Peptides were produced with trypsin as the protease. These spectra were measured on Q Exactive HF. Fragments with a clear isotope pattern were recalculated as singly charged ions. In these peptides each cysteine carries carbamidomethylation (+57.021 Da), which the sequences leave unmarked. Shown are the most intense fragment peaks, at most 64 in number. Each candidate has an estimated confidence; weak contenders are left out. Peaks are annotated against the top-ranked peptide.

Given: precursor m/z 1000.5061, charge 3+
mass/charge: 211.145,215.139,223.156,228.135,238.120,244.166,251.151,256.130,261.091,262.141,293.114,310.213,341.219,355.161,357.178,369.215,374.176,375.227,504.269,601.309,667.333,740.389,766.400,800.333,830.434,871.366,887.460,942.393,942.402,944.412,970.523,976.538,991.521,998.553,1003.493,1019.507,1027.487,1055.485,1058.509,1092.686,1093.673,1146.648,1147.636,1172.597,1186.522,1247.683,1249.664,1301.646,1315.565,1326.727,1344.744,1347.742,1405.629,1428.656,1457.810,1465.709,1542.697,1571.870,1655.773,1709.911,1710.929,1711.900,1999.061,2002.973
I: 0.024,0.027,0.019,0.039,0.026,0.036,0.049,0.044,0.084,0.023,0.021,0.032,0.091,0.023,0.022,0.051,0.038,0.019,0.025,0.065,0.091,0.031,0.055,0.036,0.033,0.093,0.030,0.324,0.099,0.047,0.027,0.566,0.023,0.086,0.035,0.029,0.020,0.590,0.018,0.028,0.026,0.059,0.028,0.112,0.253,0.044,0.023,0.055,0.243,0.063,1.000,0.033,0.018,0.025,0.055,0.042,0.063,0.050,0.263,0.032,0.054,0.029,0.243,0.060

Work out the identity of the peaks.
262.141 (y2), 375.227 (y3), 504.269 (y4), 667.333 (y5), 766.400 (y6), 976.538 (y8), 1146.648 (y10), 1247.683 (y11), 1344.744 (y12), 1457.810 (y13), 1571.870 (y14), 251.151 (b2), 800.333 (b7), 871.366 (b8), 942.402 (b9), 1055.485 (b10), 1186.522 (b11), 1315.565 (b12), 1428.656 (b13), 1542.697 (b14), 1655.773 (b15), 1326.727 (y12-H2O), 1003.493 (b19-H2O++), 223.156 (a2), 1027.487 (a10), 211.145 (LP internal), 228.135 (LN internal), 238.120 (PTG-H2O internal), 256.130 (PTG internal), 261.091 (ME internal), 293.114 (YE internal), 310.213 (PIV internal), 341.219 (LNL internal), 357.178 (ELN internal), 369.215 (LPTG internal), 374.176 (IME internal)

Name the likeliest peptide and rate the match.
1. HLESMSDAAIMELNLPTGIPIVYELDK (almost certain, 99%)

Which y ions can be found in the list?
y2, y3, y4, y5, y6, y8, y10, y11, y12, y13 and y14.